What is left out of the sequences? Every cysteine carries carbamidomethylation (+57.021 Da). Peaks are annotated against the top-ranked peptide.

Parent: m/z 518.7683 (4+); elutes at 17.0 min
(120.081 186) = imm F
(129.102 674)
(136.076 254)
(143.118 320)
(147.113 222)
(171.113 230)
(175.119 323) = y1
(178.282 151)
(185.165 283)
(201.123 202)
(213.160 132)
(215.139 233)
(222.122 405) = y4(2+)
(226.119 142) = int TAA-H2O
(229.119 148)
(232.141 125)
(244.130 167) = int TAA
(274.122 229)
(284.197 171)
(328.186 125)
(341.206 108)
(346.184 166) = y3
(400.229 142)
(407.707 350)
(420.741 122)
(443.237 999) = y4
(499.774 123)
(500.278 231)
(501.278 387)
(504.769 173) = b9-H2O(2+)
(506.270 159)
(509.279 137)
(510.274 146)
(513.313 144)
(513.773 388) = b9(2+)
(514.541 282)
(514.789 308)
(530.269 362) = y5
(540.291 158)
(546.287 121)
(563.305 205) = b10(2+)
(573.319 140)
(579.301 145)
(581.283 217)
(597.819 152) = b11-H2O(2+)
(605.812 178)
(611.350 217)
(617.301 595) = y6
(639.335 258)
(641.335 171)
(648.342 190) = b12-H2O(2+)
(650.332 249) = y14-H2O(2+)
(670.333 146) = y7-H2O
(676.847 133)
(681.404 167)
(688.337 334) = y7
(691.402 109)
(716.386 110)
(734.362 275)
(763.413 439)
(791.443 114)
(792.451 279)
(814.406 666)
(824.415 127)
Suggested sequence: HQKDVFLSAVSTAASSPGNR (prob. 90%)
Mods: none | Chemical formula: C88H142N28O30 | Monoisotopic mass: 2071.0447 Da | Explained intensity: 34% | Bond coverage: 8 of 19 | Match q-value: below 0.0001 | Protein: Tudor domain-containing protein 7 (Tdrd7, Q8K1H1) | Observed mass: 2071.044 Da | Order not shown by the fragments: H1-A9, S11-A13, G18-N19

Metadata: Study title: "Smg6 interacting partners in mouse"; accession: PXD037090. The sample under study is from Mus musculus. Conditions of this sample: material: chromatoid body from testis; genotype: control (Smg6 floxed, Ngn3-Cre negative); extract: DDX4 immunoprecipitation (chromatoid body isolation). Peptides were produced with trypsin as the protease. Tandem mass spectra were obtained on LTQ Orbitrap Elite by means of HCD fragmentation.